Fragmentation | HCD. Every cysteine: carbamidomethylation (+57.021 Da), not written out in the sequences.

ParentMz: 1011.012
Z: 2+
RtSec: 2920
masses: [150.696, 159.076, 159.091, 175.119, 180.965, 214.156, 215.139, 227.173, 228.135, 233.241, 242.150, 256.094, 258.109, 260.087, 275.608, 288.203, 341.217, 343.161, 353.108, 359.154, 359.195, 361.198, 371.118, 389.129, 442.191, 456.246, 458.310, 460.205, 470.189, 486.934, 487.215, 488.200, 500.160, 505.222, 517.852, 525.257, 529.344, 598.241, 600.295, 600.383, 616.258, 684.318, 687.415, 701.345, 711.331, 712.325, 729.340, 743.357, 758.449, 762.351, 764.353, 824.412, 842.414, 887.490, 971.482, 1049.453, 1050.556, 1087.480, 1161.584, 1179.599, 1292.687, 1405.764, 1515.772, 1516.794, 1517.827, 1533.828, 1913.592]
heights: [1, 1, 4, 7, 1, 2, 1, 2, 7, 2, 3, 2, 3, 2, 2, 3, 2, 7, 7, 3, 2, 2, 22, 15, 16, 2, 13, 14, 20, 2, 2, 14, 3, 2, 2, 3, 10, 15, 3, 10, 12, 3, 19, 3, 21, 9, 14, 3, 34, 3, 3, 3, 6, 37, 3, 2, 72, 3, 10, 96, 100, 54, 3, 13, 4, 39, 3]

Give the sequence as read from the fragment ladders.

For the precursor at m/z 1011.012 in charge state 2+, the neutral mass is 2020.009 Da.

In the y series, reading runs from the C-terminus and begins at water plus a proton (19.018):
y1 175.119: +156.101 = R
y2 288.203: +113.084 = L/I
y4 458.310: +170.107 = a gap that fits A + V, or G + L/I (order open)
y5 529.344: +71.034 = A
y6 600.383: +71.039 = A
y7 687.415: +87.032 = S
y8 758.449: +71.034 = A
y9 887.490: +129.041 = E
y10 1050.556: +163.066 = Y
y11 1179.599: +129.043 = E
y12 1292.687: +113.088 = L/I
y13 1405.764: +113.077 = L/I
y14 1533.828: +128.064 = Q
From the last y ion to the whole peptide (MH+): 487.19 = an open gap

b ladder, starting at 1.007 for a proton, read from the N-terminus:
b(n) 389.129: +388.122 = an open gap
b(n) 488.200: +99.071 = V
b(n) 616.258: +128.058 = Q
b(n) 729.340: +113.082 = L/I
b(n) 842.414: +113.074 = L/I

Sequence with mass gaps: <gap 388.122>VQLLEYEASAA<gap 170.107>LR. Each L may be isoleucine.

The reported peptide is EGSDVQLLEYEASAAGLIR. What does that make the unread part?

388.122 = EGSD (calculated 388.123)
170.107 = GL (calculated 170.106)
Total: 2020.011 Da calculated, 2020.009 Da from the precursor.

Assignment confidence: 99%
Explained peaks: 175.119 y1; 288.203 y2; 458.310 y4; 529.344 y5; 600.383 y6; 687.415 y7; 758.449 y8; 887.490 y9; 1050.556 y10; 1179.599 y11; 1292.687 y12; 1405.764 y13; 1533.828 y14; 389.129 b4; 488.200 b5; 616.258 b6; 729.340 b7; 842.414 b8; 1161.584 y11-H2O; 1516.794 y14-NH3; 256.094 b3-H2O; 371.118 b4-H2O; 470.189 b5-H2O; 598.241 b6-H2O; 711.331 b7-H2O; 824.412 b8-H2O; 159.076 a2; 460.205 a5; 701.345 a7; 214.156 QL-CO internal; 227.173 LL internal; 228.135 VQ internal; 242.150 QL internal; 260.087 GSD internal; 341.217 VQL internal; 343.161 DVQ internal; 359.154 GSDV internal; 456.246 DVQL internal